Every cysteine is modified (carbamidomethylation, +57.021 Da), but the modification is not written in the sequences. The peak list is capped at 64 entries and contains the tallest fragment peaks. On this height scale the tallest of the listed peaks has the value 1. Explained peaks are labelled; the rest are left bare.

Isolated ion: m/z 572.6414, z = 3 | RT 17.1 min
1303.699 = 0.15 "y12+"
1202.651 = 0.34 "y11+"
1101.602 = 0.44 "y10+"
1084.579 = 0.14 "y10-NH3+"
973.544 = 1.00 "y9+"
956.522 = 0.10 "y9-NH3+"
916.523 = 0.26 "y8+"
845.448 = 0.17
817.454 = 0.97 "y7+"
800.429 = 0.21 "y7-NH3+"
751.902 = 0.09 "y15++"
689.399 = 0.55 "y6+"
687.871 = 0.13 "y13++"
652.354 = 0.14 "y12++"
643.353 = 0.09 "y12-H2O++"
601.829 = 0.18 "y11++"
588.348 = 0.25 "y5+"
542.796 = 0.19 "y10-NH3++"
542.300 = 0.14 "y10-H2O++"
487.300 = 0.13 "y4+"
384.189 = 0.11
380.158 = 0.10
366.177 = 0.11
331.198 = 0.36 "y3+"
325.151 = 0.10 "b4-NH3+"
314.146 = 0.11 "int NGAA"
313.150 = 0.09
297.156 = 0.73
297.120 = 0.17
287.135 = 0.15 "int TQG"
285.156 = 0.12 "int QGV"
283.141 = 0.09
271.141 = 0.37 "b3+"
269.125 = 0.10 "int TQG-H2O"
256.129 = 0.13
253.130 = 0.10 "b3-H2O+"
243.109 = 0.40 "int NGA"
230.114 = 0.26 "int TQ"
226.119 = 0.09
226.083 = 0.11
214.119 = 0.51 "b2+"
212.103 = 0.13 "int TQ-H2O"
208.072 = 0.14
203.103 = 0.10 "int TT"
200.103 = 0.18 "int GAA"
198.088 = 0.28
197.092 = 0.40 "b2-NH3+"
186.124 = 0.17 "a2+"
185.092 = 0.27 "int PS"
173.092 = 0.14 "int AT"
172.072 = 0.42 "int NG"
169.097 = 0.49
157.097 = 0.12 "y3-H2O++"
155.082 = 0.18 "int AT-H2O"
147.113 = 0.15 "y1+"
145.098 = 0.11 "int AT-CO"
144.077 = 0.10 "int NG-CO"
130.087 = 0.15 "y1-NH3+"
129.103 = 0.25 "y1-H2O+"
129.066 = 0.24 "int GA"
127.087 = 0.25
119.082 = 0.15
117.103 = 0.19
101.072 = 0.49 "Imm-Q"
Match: VNGAATTQGVQTTRPSK
Assignment confidence: very strong
Also possible: none
Modifications: none | Error: +3.6 ppm | Matched intensity: 77% | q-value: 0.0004 | From protein: Immmunoglobulin lambda light chain variable region (IGL, A0A0A1E6A8)

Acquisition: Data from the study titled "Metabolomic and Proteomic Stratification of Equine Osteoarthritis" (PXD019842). Material from Equus caballus was analysed. Synovial fluid from horses with varying osteoarthritis severity was analysed by label-free proteomics, both native and after ProteoMiner depletion. The study aims to find protein markers that stratify osteoarthritis severity. Sample conditions: material: synovial fluid; extract: native (no depletion). Enzyme used for proteolysis: trypsin. Measurements were performed with Q Exactive as the instrument.